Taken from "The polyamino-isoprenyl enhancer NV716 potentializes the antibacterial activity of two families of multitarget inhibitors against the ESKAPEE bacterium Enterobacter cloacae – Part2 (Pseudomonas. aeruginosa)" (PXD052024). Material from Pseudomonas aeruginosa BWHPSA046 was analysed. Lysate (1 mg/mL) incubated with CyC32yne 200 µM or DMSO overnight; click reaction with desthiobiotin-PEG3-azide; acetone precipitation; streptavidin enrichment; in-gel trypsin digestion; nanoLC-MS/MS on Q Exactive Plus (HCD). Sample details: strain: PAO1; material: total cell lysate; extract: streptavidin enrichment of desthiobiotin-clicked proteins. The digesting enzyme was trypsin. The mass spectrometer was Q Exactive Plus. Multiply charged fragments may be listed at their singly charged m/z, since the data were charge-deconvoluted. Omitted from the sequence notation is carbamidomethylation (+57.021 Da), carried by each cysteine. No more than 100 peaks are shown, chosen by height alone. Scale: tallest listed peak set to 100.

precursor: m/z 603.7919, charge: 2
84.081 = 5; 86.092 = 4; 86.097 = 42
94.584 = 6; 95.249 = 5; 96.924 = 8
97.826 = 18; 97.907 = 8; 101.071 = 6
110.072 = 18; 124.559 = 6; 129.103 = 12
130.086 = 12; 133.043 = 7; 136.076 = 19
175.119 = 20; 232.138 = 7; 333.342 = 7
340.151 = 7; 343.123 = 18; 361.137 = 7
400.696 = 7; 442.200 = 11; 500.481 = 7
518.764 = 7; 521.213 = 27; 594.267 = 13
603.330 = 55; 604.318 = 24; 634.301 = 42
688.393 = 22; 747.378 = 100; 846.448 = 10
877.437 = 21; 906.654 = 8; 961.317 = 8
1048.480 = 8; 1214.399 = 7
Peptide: ASDSVLLCEGR (prob. 0.99)
Modifications: only the fixed ones
Theoretical neutral mass: 1205.5710 Da
Matched intensity: 47%
Bonds covered: 6 of 10
Precursor neutral mass: 1205.569 Da
Residues the ladder does not order: A1-S4, C8-E9
Ion assignments: 175.119 is y1; 232.138 is y2; 521.213 is y4; 634.301 is y5; 747.378 is y6; 846.448 is y7; 361.137 is b4; 343.123 is b4-18; 442.200 is b5-18; 86.097 is Imm-L/I; 133.043 is Imm-C(cam)